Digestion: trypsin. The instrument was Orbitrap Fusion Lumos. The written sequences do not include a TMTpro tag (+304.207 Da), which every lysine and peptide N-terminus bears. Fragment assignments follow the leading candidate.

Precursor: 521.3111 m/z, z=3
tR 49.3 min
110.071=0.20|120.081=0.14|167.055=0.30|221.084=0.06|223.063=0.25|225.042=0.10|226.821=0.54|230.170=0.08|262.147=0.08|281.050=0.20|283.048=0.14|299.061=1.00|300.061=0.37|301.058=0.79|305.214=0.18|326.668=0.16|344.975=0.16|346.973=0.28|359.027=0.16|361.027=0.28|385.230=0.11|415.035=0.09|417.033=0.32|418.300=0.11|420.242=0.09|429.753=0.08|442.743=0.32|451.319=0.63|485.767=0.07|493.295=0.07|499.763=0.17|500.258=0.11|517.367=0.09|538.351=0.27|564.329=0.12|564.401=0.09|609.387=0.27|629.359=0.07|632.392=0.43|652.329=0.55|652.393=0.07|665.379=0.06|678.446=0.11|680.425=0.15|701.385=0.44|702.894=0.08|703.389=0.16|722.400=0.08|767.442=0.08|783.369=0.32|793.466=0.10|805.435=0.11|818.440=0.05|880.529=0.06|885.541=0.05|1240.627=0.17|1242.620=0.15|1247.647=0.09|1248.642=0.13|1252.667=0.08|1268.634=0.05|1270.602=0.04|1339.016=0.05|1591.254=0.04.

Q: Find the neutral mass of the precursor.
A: Result 1560.911 Da; calc: (m/z − 1.00728) × 3.

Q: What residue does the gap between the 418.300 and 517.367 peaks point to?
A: The spacing comes out at 99.067. That corresponds to valine (V), residue mass 99.068.

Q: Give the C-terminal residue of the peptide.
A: Lysine, written K.

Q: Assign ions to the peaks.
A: 451.319 -> y1+ +K | 564.401 -> y2+ +I | 678.446 -> y3+ +N | 793.466 -> y4+ +D | 418.300 -> b1+ +L | 517.367 -> b2+ +V | 632.392 -> b3+ +D | 385.230 -> b4++ +H | 442.743 -> b5++ +D | 499.763 -> b6++ +N | 110.071 -> imm(H) | 305.214 -> tag ion

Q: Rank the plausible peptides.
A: LVDHDNIK
Match probability: 0.99
Runners-up: -

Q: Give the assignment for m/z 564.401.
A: The peak at m/z 564.401 belongs to y2+, i.e. the last 2 residues (IK), charge 1+.

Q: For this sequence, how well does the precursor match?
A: Since the calculated m/z is 521.3113, the error works out to -0.4 ppm.

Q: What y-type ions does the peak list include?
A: y1, y2, y3 and y4.

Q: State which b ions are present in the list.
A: b1, b2, b3, b4, b5 and b6.